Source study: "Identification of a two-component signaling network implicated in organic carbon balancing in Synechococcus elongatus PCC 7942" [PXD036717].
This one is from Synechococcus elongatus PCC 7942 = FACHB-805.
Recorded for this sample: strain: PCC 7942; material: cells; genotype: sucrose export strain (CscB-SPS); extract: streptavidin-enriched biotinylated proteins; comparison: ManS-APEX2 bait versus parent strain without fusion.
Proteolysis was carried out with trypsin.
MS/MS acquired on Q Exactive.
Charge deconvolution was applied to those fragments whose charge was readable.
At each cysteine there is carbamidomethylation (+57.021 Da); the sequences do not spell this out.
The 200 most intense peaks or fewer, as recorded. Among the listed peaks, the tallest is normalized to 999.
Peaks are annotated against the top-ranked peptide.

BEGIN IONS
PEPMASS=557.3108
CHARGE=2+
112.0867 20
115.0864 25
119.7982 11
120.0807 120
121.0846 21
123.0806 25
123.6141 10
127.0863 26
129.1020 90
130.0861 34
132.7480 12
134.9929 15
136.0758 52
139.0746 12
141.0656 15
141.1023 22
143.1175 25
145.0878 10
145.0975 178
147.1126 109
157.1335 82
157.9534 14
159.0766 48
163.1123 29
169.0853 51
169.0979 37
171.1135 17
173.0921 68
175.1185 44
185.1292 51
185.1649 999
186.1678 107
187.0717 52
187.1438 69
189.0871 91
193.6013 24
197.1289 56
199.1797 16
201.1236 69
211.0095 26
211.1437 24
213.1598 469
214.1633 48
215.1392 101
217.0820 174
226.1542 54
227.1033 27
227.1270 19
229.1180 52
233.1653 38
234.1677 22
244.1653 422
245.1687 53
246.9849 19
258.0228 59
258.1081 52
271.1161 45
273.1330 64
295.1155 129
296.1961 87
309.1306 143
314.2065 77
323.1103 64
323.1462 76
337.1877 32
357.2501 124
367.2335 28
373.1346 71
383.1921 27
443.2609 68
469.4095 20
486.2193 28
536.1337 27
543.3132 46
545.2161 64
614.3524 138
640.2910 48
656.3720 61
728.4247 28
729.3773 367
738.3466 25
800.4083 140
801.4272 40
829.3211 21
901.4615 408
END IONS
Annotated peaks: 147.1126 [y1], 244.1653 [y2], 357.2501 [y3], 543.3132 [y5], 614.3524 [y6], 729.3773 [y7], 800.4083 [y8], 901.4615 [y9], 213.1598 [b2], 314.2065 [b3], 129.1020 [y1-H2O], 130.0861 [y1-NH3], 226.1542 [y2-H2O], 296.1961 [b3-H2O], 367.2335 [b4-H2O], 185.1649 [a2], 145.0975 [internal TA-CO], 159.0766 [internal AN[Deamidated]-CO], 173.0921 [internal TA], 187.0717 [internal AN[Deamidated]], 187.1438 [internal LT-CO], 197.1289 [internal LT-H2O], 201.1236 [internal DL-CO], 211.1437 [internal LP], 215.1392 [internal LT], 229.1180 [internal DL], 258.1081 [internal AN[Deamidated]A], 373.1346 [internal N[Deamidated]AAD], 186.1678 [a2 iso1], 214.1633 [b2 iso1], 245.1687 [y2 iso1]
Candidates, best first: {"VLTAN[Deamidated]AADLPK": "99%"}
Formula: C49H84N12O17 | Explained intensity: 67% | Bond coverage: 8 of 10 | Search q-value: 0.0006 | Order not fixed by the main ion series: V1-L2, A7-D8